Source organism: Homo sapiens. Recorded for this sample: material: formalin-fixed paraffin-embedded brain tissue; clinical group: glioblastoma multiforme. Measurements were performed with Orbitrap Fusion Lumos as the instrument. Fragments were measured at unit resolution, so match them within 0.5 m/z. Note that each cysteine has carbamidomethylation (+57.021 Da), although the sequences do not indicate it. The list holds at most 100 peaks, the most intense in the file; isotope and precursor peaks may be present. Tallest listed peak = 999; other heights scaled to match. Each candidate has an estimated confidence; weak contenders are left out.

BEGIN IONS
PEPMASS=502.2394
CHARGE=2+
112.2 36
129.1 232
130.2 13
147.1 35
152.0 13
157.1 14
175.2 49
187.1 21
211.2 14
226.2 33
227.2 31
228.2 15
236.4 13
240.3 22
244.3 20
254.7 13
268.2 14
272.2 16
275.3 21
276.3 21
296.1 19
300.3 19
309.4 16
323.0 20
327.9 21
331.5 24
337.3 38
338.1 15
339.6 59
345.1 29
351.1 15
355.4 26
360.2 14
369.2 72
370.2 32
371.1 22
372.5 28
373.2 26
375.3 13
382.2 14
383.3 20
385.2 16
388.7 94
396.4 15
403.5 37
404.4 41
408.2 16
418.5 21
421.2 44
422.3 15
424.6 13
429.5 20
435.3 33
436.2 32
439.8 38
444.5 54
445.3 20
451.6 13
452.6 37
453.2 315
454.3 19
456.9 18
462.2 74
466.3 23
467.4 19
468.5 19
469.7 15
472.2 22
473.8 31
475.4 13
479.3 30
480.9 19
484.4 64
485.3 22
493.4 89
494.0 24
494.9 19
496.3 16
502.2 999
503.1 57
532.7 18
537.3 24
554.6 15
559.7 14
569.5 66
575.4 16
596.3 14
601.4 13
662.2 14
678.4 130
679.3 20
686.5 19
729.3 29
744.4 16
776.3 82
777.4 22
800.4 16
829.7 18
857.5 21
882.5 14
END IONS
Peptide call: not identified
Measured neutral mass: 1002.464 Da